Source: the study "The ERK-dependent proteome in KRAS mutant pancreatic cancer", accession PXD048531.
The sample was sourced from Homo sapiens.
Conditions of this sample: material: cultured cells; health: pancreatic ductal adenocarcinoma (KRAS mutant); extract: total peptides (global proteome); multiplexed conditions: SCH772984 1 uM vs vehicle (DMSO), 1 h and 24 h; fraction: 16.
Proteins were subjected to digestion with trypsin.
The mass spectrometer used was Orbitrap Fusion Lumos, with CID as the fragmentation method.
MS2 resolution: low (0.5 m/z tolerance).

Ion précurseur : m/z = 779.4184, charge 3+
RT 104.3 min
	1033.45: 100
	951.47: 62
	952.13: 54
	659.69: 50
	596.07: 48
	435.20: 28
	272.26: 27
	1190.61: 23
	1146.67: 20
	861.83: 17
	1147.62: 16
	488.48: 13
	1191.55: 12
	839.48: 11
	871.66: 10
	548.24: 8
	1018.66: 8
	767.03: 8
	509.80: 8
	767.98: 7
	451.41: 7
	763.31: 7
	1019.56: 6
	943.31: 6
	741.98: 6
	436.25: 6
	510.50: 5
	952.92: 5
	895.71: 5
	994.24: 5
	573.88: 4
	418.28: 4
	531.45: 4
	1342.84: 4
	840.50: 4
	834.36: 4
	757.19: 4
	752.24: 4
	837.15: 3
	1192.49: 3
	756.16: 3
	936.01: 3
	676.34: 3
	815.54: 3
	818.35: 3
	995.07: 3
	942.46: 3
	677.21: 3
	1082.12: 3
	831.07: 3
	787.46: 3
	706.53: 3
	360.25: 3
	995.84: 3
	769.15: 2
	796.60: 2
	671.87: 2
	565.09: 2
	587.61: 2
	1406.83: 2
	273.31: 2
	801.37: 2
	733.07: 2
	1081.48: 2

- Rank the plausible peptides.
  1. (tmtpro)-LLQPDFQPVC(cam)ASQLYPR	high

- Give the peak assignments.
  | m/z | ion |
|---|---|
| 272.26 | y2 |
| 435.20 | y3 |
| 436.25 | y3 iso1 |
| 531.45 | b2 |
| 548.24 | y4 |
| 596.07 | y10^2 |
| 659.69 | y11^2 or b3 |
| 671.87 | b9^2 |
| 676.34 | y5 |
| 763.31 | y6 |
| 787.46 | b11^2 |
| 834.36 | y7 |
| 839.48 | y14^2 |
| 871.66 | b5 |
| 951.47 | b14^2 |
| 1018.66 | b6 |
| 1019.56 | b6 iso1 |
| 1033.45 | b15^2 |
| 1146.67 | b7 |
| 1147.62 | b7 iso1 |
| 1190.61 | y10 |
| 1191.55 | y10 iso1 |
| 1342.84 | b9 |

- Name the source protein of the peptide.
  Dynactin subunit 4 (DCTN4, Q9UJW0), residues 249 to 265.

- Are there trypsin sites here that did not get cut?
  Missed cleavages: none.

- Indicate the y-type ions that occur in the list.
  y2, y3, y4, y5, y6, y7, y10 and y14.